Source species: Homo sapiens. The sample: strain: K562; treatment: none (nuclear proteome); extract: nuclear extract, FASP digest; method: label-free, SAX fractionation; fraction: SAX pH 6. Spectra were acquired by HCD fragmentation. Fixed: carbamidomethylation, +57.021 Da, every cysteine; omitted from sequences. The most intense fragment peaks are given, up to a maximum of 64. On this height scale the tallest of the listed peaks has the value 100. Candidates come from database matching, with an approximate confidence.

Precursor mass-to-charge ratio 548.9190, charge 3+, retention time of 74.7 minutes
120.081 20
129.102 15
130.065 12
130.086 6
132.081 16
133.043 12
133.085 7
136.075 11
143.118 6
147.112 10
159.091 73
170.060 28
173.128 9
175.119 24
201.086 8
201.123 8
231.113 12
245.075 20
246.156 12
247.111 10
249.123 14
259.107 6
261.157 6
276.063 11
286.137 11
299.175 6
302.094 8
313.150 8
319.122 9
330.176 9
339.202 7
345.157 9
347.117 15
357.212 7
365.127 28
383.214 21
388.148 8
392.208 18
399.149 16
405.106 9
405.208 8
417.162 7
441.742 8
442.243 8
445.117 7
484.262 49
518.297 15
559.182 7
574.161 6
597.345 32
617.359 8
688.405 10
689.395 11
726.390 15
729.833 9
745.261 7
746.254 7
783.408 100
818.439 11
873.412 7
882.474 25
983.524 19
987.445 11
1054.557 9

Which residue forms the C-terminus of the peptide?
R = arginine.

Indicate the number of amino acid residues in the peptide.
Peptide length = 14 residues.

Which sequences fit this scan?
WCDEATVGEITHAR
Chance of being right: 99%

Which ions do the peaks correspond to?
  175.12 y(1) +R
  246.16 y(2) +A
  383.21 y(3) +H
  484.26 y(4) +T
  597.35 y(5) +I
  299.18 y(5) 2+
  726.39 y(6) +E
  783.41 y(7) +G
  392.21 y(7) 2+
  882.47 y(8) +V
  441.74 y(8) 2+
  983.52 y(9) +T
  1054.56 y(10) +A
  729.83 y(13) 2+ +CDE
  347.12 b(2) +WC
  745.26 b(6)-H2O
  319.12 a(2)
  173.13 int. TV-CO
  201.09 int. EA
  201.12 int. TV
  245.08 int. DE
  276.06 int. CD
  286.14 int. VGE
  405.11 int. CDE
  417.16 int. DEAT
  133.04 immonium C(cam)
  159.09 immonium W
  442.24 y(8) 2+ 13C

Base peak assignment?
The annotation at m/z 783.408 is y(7), which stands for the last 7 residues (GEITHAR), charge 1+.

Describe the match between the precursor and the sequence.
Error in ppm: -0.6 (calculated m/z 548.9193).